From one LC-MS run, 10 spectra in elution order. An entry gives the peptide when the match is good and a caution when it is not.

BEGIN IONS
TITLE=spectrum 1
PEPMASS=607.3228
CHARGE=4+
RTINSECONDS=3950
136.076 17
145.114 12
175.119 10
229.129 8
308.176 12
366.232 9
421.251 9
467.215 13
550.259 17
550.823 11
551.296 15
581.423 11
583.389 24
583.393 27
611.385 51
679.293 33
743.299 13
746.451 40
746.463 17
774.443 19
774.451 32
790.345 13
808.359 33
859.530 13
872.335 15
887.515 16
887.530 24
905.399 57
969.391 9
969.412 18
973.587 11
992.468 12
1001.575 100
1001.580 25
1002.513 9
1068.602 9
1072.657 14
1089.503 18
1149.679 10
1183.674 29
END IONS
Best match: (+144.10)-K(+144.10)GHYLNVTAPTPEEM(+15.99)YK(+144.10)
How sure: 90%
Molecular formula: C101[13C]9H172N25[15N]3O31S
Error: -2.3 ppm
Matched intensity: 40%
Precursor neutral mass: 2425.262 Da
Peaks accounted for: {"1001.58": "b6", "611.39": "b3", "746.45": "a4", "774.45": "b4", "1183.67": "b8-H2O", "583.39": "a3", "887.53": "b5", "136.08": "imm. Y", "550.82": "b7 2+"}

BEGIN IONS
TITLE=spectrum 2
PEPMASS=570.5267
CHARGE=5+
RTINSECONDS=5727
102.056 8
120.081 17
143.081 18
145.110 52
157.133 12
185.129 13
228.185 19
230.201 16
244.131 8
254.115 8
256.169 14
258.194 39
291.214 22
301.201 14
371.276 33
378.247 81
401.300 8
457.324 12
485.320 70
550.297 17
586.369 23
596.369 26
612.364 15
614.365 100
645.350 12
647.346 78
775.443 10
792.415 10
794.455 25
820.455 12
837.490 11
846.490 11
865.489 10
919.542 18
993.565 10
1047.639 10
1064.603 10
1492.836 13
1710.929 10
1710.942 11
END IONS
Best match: (+144.10)-IINEPTAAALAFGEDK(+144.10)K(+144.10)PGDSK(+144.10)
How sure: 99%
Molecular formula: C116[13C]12H210N30[15N]4O38
Error: +5.0 ppm
Matched intensity: 81%
Precursor neutral mass: 2847.597 Da
Peaks accounted for: {"614.37": "b4", "378.25": "y2", "647.35": "y5", "485.32": "b3", "145.11": "whole tag", "258.19": "b1", "371.28": "b2", "596.37": "y7 2+", "794.46": "b6-H2O", "586.37": "a4", "291.21": "y1", "143.08": "AA internal", "919.54": "y6", "550.30": "y4", "120.08": "imm. F", "230.20": "a1", "1492.84": "y10", "185.13": "AL internal", "457.32": "a3", "157.13": "AL-CO internal", "820.46": "y11 2+", "1710.94": "y12", "865.49": "b7-H2O", "244.13": "TAA internal", "102.06": "imm. E"}

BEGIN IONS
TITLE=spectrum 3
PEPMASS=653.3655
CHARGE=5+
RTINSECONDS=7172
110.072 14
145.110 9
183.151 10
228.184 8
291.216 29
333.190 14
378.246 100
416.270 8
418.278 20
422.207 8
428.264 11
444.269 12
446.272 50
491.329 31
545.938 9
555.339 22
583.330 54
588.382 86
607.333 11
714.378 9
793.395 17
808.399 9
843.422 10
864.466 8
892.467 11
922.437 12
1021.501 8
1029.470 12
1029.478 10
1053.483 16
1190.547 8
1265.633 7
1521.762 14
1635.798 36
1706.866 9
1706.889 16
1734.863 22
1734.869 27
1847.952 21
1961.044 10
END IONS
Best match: (+144.10)-TSLHMEGEYGK(+144.10)NVIILGDTTNLPISK(+144.10)
How sure: 99%
Molecular formula: C136[13C]9H240N35[15N]3O44S
Error: +8.2 ppm
Matched intensity: 77%
Precursor neutral mass: 3261.791 Da
Peaks accounted for: {"378.25": "y2", "588.38": "y4", "583.33": "b4", "446.27": "b3", "1635.80": "b12", "491.33": "y3", "291.22": "y1", "1734.87": "b13", "555.34": "a4", "1847.95": "b14", "418.28": "a3", "333.19": "b2", "1521.76": "b11", "110.07": "imm. H", "444.27": "GK(+144.10)N internal", "428.26": "b3-H2O", "607.33": "YGK(+144.10)N internal", "892.47": "b22 3+", "1029.48": "b8", "1961.04": "b15", "145.11": "whole tag", "545.94": "b12 3+", "1706.87": "a13", "422.21": "b6 2+"}

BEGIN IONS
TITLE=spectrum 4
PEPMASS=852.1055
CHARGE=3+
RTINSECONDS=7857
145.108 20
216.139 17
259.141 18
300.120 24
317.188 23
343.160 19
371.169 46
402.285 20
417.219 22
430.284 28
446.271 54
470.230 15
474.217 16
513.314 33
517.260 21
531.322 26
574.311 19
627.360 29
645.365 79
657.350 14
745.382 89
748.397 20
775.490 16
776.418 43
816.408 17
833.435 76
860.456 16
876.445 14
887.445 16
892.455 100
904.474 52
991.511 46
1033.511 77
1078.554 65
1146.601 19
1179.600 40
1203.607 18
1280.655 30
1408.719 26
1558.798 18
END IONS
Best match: (+144.10)-ATITNMGAELGATTSVFPSDAVTR
How sure: 99%
Molecular formula: C106[13C]3H180N29[15N]O38S
Error: +3.1 ppm
Matched intensity: 80%
Precursor neutral mass: 2553.295 Da
Peaks accounted for: {"892.46": "y8", "745.38": "y7", "645.37": "b5", "1033.51": "b9", "833.44": "b7", "1078.55": "y10", "446.27": "y4", "904.47": "b8", "991.51": "y9", "776.42": "b6", "1179.60": "y11", "513.31": "b4-H2O", "1280.66": "y12", "627.36": "b5-H2O", "430.28": "b3", "1408.72": "y14", "531.32": "b4", "300.12": "PSD internal", "317.19": "b2", "402.29": "a3", "145.11": "whole tag", "1146.60": "b10", "1203.61": "b11", "259.14": "y2-NH3", "816.41": "b7-NH3", "887.45": "b8-NH3"}

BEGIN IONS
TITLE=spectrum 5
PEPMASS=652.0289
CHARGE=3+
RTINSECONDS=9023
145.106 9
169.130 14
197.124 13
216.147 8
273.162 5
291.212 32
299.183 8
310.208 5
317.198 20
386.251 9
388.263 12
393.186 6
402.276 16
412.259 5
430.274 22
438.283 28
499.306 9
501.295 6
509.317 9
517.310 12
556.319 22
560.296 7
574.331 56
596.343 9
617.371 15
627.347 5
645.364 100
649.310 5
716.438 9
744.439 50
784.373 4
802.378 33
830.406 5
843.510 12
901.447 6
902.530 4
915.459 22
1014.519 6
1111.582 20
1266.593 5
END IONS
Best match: (+144.10)-ATISGAVVPVLC(+45.99)GSAFK(+144.10)
How sure: 99%
Molecular formula: C82[13C]6H148N20[15N]2O23S2
Error: -1.1 ppm
Matched intensity: 83%
Precursor neutral mass: 1953.065 Da
Peaks accounted for: {"645.36": "b6", "574.33": "b5", "744.44": "b7", "802.38": "y6", "291.21": "y1", "438.28": "y2", "430.27": "b3", "915.46": "y7", "556.32": "b5-H2O", "1111.58": "y9", "317.20": "b2", "402.28": "a3", "617.37": "a6", "517.31": "b4", "843.51": "b8", "596.34": "y4", "509.32": "y3", "499.31": "b4-H2O", "716.44": "a7", "216.15": "b1", "299.18": "b2-H2O", "1014.52": "y8", "412.26": "b3-H2O", "627.35": "b6-H2O", "784.37": "y6-H2O"}

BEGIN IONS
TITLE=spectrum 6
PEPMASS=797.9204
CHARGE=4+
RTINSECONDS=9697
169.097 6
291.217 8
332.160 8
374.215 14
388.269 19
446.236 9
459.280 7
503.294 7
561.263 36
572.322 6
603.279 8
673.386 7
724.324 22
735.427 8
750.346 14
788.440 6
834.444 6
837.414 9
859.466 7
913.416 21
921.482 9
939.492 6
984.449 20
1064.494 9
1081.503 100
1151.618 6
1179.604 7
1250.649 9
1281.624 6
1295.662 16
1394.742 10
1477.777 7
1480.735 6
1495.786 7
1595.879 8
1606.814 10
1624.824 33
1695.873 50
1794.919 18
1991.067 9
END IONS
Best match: (+144.10)-TAEDYLGEK(+144.10)VTEAVITVPAYFNDAQR
How sure: 99%
Molecular formula: C137[13C]6H222N34[15N]2O46
Error: +7.6 ppm
Matched intensity: 77%
Precursor neutral mass: 3187.652 Da
Peaks accounted for: {"1081.50": "y9", "1695.87": "b13", "561.26": "b4", "1624.82": "b12", "724.32": "b5", "913.42": "y7", "984.45": "y8", "1794.92": "b14", "1295.66": "b9", "374.22": "y3", "750.35": "y6", "1606.81": "b12-H2O", "1394.74": "b10", "1991.07": "b16-H2O", "1064.49": "y9-NH3", "837.41": "b6", "446.24": "b3", "603.28": "y5", "332.16": "PAY internal", "1477.78": "b11-H2O", "1495.79": "b11", "1281.62": "y11", "169.10": "PA internal"}

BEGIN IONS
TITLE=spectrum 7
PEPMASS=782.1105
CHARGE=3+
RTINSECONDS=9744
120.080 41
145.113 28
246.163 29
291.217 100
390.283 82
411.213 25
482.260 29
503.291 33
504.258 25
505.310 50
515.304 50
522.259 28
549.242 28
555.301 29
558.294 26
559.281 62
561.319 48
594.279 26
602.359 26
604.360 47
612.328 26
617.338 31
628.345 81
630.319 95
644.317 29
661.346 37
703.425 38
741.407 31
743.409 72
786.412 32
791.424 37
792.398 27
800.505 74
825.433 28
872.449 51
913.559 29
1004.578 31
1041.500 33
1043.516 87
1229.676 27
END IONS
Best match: (+144.10)-GVEEALENGIIAGFPVVDVK(+144.10)
How sure: 99%
Molecular formula: C101[13C]6H174N24[15N]2O32
Error: +7.1 ppm
Matched intensity: 44%
Precursor neutral mass: 2343.310 Da
Peaks accounted for: {"291.22": "y1", "630.32": "b5", "1043.52": "b9", "390.28": "y2", "800.51": "y6", "743.41": "b6", "559.28": "b4", "872.45": "b7", "505.31": "y3", "120.08": "imm. F", "1004.58": "y8"}

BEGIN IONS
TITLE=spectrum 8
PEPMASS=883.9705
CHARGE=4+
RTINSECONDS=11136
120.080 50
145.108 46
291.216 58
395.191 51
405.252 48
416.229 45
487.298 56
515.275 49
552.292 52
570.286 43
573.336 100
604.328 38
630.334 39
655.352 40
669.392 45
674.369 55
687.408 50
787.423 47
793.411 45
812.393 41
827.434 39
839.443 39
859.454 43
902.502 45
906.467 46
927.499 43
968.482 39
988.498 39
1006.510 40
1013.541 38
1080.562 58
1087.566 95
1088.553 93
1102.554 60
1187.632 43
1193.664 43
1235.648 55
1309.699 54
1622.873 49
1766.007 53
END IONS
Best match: (+144.10)-GLATTVGDEGGFAPNLPSNEAALELLM(+15.99)DAINK(+144.10)
How sure: 60%
Alternatives: something unlisted (40%)
Precursor neutral mass: 3531.853 Da
Peaks accounted for: {"1102.55": "b11", "291.22": "y1", "487.30": "b4", "1235.65": "y22-H2O 2+", "120.08": "imm. F", "687.41": "b6", "405.25": "y2", "787.42": "y13-NH3 2+", "145.11": "whole tag", "669.39": "b6-H2O", "859.45": "b8", "988.50": "b9"}

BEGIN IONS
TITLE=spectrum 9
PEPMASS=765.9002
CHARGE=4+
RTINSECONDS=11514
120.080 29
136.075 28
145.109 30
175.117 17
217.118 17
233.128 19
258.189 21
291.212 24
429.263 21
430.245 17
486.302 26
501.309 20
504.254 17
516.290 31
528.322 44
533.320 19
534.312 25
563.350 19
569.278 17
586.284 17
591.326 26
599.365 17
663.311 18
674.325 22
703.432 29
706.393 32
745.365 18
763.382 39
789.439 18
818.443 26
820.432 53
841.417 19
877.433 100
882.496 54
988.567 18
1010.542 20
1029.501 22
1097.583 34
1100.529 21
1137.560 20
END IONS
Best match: (+144.10)-FPDSTANPYLAFSAMLMAGLDGIQNK(+144.10)
How sure: 90%
Molecular formula: C132[13C]6H214N32[15N]2O40S2
Error: +12.3 ppm
Matched intensity: 40%
Precursor neutral mass: 3059.572 Da
Peaks accounted for: {"877.43": "b7", "763.38": "b6", "516.29": "y3-NH3", "703.43": "y5", "120.08": "imm. F", "136.08": "imm. Y", "818.44": "y6", "291.21": "y1", "674.33": "b5-H2O", "1137.56": "b9", "533.32": "y3", "988.57": "y8", "745.37": "b6-H2O", "504.25": "b3"}

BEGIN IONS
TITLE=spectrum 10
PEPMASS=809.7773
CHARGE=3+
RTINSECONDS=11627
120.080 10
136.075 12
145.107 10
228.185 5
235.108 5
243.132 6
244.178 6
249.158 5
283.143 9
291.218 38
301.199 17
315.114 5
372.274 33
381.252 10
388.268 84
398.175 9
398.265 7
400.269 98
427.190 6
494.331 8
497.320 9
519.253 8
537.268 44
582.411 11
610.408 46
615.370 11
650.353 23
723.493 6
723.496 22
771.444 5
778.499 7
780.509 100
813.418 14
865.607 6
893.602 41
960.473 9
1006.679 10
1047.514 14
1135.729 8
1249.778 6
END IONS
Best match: (+144.10)-VGVPILGIIENMSFYIC(+45.99)PK(+144.10)
How sure: 99%
Molecular formula: C107[13C]6H183N23[15N]2O27S3
Error: +3.3 ppm
Matched intensity: 86%
Precursor neutral mass: 2426.310 Da
Peaks accounted for: {"780.51": "b7", "400.27": "b3", "388.27": "y2", "610.41": "b5", "537.27": "y3", "893.60": "b8", "291.22": "y1", "372.27": "a3", "650.35": "y4", "301.20": "b2", "813.42": "y5", "1047.51": "y7", "136.08": "imm. Y", "582.41": "a5", "1006.68": "b9", "381.25": "PILG internal", "120.08": "imm. F", "960.47": "y6", "497.32": "b4", "398.18": "SFY internal", "1135.73": "b10", "519.25": "y3-H2O", "865.61": "a8", "723.49": "b6", "1249.78": "b11", "244.18": "b1", "235.11": "SF internal"}

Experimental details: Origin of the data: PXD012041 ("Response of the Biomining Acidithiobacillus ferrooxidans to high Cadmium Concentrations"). Sample: Acidithiobacillus ferrooxidans ATCC 53993. Sample conditions: strain: ATCC 53993; material: cells; itraq mix: control (114), adapted to 100 mM CdSO4 (115), 60 min shock in 75 mM CdSO4 (116). Proteins were cut into peptides with trypsin. The instrument used was TripleTOF 5600.